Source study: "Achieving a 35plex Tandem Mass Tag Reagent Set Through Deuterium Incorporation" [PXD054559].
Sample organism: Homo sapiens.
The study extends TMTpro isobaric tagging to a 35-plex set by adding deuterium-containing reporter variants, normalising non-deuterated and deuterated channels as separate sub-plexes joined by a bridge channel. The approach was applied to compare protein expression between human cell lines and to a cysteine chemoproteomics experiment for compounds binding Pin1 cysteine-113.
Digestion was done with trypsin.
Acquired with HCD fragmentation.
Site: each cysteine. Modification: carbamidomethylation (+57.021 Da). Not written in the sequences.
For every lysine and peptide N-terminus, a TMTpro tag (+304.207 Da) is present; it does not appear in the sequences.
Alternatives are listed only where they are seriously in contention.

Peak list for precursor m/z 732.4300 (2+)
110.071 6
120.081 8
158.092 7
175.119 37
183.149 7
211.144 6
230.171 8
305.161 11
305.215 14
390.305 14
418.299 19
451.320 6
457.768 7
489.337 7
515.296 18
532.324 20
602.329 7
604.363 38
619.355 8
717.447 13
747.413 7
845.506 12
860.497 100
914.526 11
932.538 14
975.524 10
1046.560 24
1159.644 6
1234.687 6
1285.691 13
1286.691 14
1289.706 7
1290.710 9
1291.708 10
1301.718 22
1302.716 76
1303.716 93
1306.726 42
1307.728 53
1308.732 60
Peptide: IADLQSPLFR
Certainty: 0.99
Alternatives: -
Mods: only the fixed ones; Calculated monoisotopic mass: 1462.8469 Da; Mass error: -1.0 ppm; Explained intensity: 48%; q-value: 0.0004; Species: Homo sapiens; Observed mass: 1462.845 Da; Order not shown by the fragments: P7-F9
Fragment matches: 860.497: y7, 604.363: b3, 175.119: y1, 1046.560: y9, 532.324: y4, 418.299: b1, 515.296: y4-NH3, 390.305: a1, 932.538: b6, 305.215: whole tag, 717.447: b4, 845.506: b5, 305.161: y2-NH3, 914.526: b6-H2O, 975.524: y8, 120.081: immonium F, 619.355: y5, 183.149: PL-CO internal, 489.337: b2, 602.329: y5-NH3, 747.413: y6, 158.092: y1-NH3, 211.144: PL internal